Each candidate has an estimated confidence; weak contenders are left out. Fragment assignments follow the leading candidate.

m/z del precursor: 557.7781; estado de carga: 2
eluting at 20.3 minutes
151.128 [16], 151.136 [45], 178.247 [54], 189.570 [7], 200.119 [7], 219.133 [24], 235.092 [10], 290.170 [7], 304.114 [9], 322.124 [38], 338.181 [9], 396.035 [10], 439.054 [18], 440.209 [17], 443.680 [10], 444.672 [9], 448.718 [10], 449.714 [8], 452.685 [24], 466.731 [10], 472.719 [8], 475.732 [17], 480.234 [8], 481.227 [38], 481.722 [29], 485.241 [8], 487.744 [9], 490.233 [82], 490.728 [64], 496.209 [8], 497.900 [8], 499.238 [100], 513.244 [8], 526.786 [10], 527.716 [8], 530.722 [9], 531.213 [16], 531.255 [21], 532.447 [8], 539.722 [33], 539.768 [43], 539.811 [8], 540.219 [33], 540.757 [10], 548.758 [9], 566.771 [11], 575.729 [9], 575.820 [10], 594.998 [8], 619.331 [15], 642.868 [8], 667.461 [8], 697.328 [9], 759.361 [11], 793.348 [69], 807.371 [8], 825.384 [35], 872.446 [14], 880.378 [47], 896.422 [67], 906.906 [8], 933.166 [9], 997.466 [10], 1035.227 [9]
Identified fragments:
219.133 y2
290.170 y3
338.181 b3
697.328 b7
825.384 b8
896.422 b9
448.718 b9++
997.466 b10
499.238 b10++
759.361 y8-H2O
872.446 y9-H2O
807.371 b8-H2O
490.233 b10-H2O++
490.728 b10-NH3++
Peptide call: SHIGNSTQATV
Confidence: very strong
Other possibilities: -
Modifications: none
Elemental formula: C45H75N15O18
Calculated mass: 1113.5415 Da
Share of listed intensity explained: 35%
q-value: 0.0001
Organism: Homo sapiens
Neutral mass: 1113.542 Da

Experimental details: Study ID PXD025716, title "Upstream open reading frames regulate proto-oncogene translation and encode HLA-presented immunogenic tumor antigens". Material from Homo sapiens was analysed. Experimental condition: material: CD34-enriched hematopoietic progenitor cells from mobilized blood; clinical group: benign (no hematological malignancy); extract: HLA class I peptides (W6/32 immunoaffinity); method: nano-LC-MS/MS, Orbitrap Fusion Lumos, CID, positive. Digestion: none; peptides measured without protease treatment. Fragmentation = CID.